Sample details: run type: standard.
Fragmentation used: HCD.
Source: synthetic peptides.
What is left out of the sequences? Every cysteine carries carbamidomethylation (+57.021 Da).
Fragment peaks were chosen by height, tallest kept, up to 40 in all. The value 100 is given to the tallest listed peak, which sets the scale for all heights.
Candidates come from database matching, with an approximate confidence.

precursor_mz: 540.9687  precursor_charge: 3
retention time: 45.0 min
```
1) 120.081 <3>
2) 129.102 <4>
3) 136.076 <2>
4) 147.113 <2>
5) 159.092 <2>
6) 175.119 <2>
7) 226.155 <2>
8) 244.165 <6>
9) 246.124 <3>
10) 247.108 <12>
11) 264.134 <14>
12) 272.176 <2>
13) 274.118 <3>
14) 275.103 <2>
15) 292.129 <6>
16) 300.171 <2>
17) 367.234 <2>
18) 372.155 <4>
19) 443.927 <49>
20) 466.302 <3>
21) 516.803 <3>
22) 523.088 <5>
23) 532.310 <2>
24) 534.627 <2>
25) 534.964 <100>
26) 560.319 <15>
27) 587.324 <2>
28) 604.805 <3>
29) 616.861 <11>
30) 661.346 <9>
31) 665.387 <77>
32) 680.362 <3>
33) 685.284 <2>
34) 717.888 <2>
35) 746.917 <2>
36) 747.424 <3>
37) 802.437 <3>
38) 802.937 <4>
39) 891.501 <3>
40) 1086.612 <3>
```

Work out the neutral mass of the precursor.
Neutral mass: 1619.884 Da; formula: (m/z − 1.00728) × 3.

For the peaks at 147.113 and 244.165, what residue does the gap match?
A residue mass of 97.053, that of proline (P), matches the observed gap of 97.052.

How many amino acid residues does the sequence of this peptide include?
13 amino acid residues.

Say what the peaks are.
534.96: precursor-H2O+++, 665.39: y11++, 443.93: y11+++, 560.32: y9++, 264.13: a2, 616.86: y10++, 292.13: b2, 244.17: y2, 129.10: y1-H2O, 372.16: b3-NH3, 120.08: Imm-F, 274.12: b2-H2O, 516.80: y8++, 747.42: y12++ isotope, 680.36: b11-H2O++, 136.08: Imm-Y, 275.10: b2-NH3, 159.09: Imm-W, 746.92: y12++, 226.16: y2-H2O, 147.11: y1, 587.32: b10-H2O++

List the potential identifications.
1. QYPLSSRFLVWPK (0.99)